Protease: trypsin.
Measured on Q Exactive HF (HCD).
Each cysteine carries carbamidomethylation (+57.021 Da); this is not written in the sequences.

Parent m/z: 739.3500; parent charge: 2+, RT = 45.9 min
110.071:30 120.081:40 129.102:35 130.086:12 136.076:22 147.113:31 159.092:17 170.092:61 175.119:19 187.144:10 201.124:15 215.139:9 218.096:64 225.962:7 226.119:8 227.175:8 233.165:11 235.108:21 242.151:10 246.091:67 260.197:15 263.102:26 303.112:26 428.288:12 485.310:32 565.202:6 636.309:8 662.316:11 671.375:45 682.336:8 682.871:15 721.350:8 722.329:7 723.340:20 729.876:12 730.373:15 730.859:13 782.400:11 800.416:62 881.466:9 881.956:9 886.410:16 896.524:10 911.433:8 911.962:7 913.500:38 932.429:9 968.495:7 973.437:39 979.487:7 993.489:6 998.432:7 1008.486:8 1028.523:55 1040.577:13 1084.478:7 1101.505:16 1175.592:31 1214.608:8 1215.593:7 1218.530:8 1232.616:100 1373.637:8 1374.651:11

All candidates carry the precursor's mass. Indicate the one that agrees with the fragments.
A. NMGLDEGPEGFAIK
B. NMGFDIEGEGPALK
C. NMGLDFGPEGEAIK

Option B, NMGFDIEGEGPALK.

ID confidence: 0.99
What each peak is:
y(1) +K: 147.113
y(2) +L: 260.197
y(4) +PA: 428.288
y(5) +G: 485.310
y(7) +GE: 671.375
y(8) +E: 800.416
y(9) +I: 913.500
y(10) +D: 1028.523
y(11) +F: 1175.592
y(12) +G: 1232.616
y(13)^2+ +M: 682.336
b(2) +NM: 246.091
b(3) +G: 303.112
b(5) +FD: 565.202
y(1)-H2O: 129.102
y(1)-NH3: 130.086
y(8)-H2O: 782.400
y(12)-H2O: 1214.608
y(12)-NH3: 1215.593
a(2): 218.096
internal-GPA: 226.119
internal-FD-CO: 235.108
internal-FD: 263.102
imm F: 120.081